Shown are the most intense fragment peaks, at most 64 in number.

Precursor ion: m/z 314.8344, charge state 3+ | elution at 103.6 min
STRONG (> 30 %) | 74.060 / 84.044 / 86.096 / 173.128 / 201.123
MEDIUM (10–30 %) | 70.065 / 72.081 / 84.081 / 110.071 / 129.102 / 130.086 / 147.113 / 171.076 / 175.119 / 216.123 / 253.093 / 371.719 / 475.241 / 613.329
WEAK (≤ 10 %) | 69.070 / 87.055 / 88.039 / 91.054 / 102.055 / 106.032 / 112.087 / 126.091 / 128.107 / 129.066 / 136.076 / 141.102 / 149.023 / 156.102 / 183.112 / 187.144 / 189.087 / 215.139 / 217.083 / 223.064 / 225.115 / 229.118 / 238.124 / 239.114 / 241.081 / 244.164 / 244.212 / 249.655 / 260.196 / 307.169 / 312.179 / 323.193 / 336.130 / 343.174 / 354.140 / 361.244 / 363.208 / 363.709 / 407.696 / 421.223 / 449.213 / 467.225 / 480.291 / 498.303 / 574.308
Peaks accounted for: y1+ +K at 147.11; y1++ at 74.06; y2+ +L at 260.20; y3+ +T at 361.24; y4+ +H at 498.30; y4++ at 249.66; y5+ +D at 613.33; y5++ at 307.17; y6++ +I at 363.71; y7++ +D at 421.22; b2+ +TD at 217.08; y1-H2O+ at 129.10; y1-NH3+ at 130.09; y4-H2O+ at 480.29; a2+ at 189.09; internal-DHT-H2O at 336.13; internal-DHT at 354.14; internal-IDHT at 467.23; K-NH3 immonium at 84.08; L/I immonium at 86.10; D immonium at 88.04; H immonium at 110.07
Match: TDIDHTLK
Probability: 99%
Mods: none
Elemental formula: C40H67N11O15
Calculated mass: 941.4818 Da
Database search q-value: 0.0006
Residues the ladder does not order: none

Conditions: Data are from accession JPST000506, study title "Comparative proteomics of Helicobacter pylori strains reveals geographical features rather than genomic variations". Digestion protease: trypsin.